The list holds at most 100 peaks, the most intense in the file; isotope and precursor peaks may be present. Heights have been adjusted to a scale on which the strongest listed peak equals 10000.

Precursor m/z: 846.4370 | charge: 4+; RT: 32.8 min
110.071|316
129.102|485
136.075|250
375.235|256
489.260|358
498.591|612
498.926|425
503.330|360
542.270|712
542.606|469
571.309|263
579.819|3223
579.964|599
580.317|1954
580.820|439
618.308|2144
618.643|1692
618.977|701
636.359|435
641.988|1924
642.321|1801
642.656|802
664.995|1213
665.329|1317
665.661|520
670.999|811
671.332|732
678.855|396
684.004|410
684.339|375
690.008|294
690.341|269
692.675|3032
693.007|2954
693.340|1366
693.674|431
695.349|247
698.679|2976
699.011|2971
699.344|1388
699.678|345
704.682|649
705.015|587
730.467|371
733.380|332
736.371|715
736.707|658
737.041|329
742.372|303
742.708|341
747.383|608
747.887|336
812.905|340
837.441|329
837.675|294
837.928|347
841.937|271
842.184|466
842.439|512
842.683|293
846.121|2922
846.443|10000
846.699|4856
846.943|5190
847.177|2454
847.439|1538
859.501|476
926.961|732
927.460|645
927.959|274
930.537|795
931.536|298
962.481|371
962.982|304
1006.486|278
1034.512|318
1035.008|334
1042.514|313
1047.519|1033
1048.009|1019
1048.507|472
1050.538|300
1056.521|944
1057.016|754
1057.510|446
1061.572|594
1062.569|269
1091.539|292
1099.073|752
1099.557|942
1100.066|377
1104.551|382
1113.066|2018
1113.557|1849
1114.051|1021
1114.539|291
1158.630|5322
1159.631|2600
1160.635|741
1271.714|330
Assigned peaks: 846.443 precursor++++; 1158.630 y(10); 846.943 precursor++++ 2nd isotope; 846.699 precursor++++ isotope; 579.819 y(10)++; 1159.631 y(10) isotope; 618.308 b(16)+++; 1113.066 b(20)++; 580.317 y(10)++ isotope; 641.988 b(17)+++; 642.321 b(17)+++ isotope; 618.643 b(16)+++ isotope; 1047.519 b(19)-H2O++; 1056.521 b(19)++; 670.999 b(18)+++; 642.656 b(17)+++ 2nd isotope; 930.537 y(8); 1057.016 b(19)++ isotope; 1160.635 y(10) 2nd isotope; 671.332 b(18)+++ isotope; 926.961 b(16)++; 542.270 b(14)+++; 618.977 b(16)+++ 2nd isotope; 704.682 b(19)+++; 927.460 b(16)++ isotope; 498.591 b(13)+++; 747.383 b(13)++; 579.964 b(15)+++; 1061.572 y(9); 705.015 b(19)+++ isotope; 842.439 precursor-NH3++++ isotope; 859.501 y(7); 542.606 b(14)+++ isotope; 842.184 precursor-NH3++++; 1057.510 b(19)++ 2nd isotope; 580.820 y(10)++ 2nd isotope; 636.359 y(11)++; 498.926 b(13)+++ isotope; 678.855 b(12)++; 1104.551 b(20)-NH3++; 962.481 b(17)++; 503.330 y(4); 742.708 b(20)+++ isotope; 812.905 b(14)++; 747.887 b(13)++ isotope; 1271.714 y(11); 110.071 Imm-H; 962.982 b(17)++ isotope; 742.372 b(20)+++; 931.536 y(8) isotope; 842.683 precursor-NH3++++ 2nd isotope; 927.959 b(16)++ 2nd isotope; 841.937 precursor-H2O++++; 1062.569 y(9) isotope; 571.309 y(10)-NH3++; 375.235 y(3)
Top hit: RVERGEAPLFNSHMLDASTLPMAENLKLSR
Confidence in the match: confident
Other candidates: -
Modifications: none | Chemical formula: C145H240N44O45S2 | Calculated monoisotopic mass: 3381.7286 Da | Share of listed intensity explained: 62% | Backbone bonds with an ion: 14 of 29 | Precursor neutral mass: 3381.719 Da | Stretches of unproven order: R1-S12, E24-L26, L28-R30

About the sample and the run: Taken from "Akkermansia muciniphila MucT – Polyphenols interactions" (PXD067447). The sample is from Akkermansia muciniphila ATCC BAA-835. Sample conditions: strain: MucT (ATCC BAA-835); material: cells; medium: basal medium; treatment: vehicle control; time: 21 h. Enzyme: trypsin. Instrument used: Orbitrap Exploris 480. Fragmentation used: HCD.